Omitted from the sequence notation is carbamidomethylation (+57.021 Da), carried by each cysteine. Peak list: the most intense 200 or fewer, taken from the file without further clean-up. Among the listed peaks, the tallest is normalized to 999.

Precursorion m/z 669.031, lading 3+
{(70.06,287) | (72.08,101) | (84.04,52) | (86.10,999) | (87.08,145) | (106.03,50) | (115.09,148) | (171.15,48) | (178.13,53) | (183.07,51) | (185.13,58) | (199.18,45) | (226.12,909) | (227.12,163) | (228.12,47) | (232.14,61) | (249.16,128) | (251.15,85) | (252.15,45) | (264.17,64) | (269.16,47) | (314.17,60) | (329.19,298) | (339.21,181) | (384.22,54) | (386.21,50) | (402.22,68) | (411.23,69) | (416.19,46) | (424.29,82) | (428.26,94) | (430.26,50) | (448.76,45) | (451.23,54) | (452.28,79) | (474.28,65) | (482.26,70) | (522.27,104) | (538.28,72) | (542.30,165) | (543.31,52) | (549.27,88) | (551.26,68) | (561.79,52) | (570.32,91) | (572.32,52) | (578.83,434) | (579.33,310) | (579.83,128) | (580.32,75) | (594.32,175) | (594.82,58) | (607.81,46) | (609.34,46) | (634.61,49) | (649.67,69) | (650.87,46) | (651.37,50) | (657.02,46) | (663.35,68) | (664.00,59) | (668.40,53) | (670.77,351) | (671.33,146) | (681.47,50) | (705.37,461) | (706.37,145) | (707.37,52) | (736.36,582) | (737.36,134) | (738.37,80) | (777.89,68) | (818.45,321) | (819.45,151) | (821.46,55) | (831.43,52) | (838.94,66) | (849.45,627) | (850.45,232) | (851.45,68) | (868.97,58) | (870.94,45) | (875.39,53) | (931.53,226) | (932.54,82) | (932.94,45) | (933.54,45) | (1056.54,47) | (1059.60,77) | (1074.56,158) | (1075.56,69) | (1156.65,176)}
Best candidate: HIAEAVDIPQILYNVPGR
ID confidence: 0.99
Modifications: none; Chemical formula: C91H145N25O26; Calculated monoisotopic mass: 2004.0793 Da; Share of listed intensity explained: 71%; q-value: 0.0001; Neutral mass: 2004.071 Da; Residues the ladder does not order: H1-I2, A3-E4, V6-D7, G17-R18
Identified fragments: 86.10 (immonium L/I); 226.12 (b4++); 849.45 (b8+); 736.36 (b7+); 705.37 (y6+); 578.83 (y10++); 818.45 (y7+); 579.33 (y10++ iso1); 329.19 (y3+); 70.06 (immonium P); 850.45 (b8+ iso1); 931.53 (y8+); 339.21 (int. IPQ); 1156.65 (y10+); 594.32 (b11++); 542.30 (y5+); 1074.56 (b10+); 819.45 (y7+ iso1); 706.37 (y6+ iso1); 737.36 (b7+ iso1); 579.83 (y10++ iso2); 522.27 (b5+); 72.08 (immonium V); 428.26 (y4+); 570.32 (y10-NH3++); 251.15 (b2+); 932.54 (y8+ iso1); 738.37 (b7+ iso2); 1059.60 (y9+); 1075.56 (b10+ iso1); 411.23 (y4-NH3+); 851.45 (b8+ iso2); 232.14 (y2+); 314.17 (int. IAE); 185.13 (int. IA); 594.82 (b11++ iso1); 868.97 (y16-H2O++); 451.23 (b4+); 831.43 (b8-H2O+); 84.04 (immonium E-H2O); 651.37 (b12++ iso1); 1056.54 (b10-H2O+); 650.87 (b12++); 933.54 (y8+ iso2)

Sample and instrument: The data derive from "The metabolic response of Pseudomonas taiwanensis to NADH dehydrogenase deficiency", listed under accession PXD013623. The sample under study is from Pseudomonas taiwanensis. Sample details: strain: VLB120; material: cells. Proteolysis was carried out with trypsin. The experiment used 6550 iFunnel Q-TOF LC/MS as its mass spectrometer.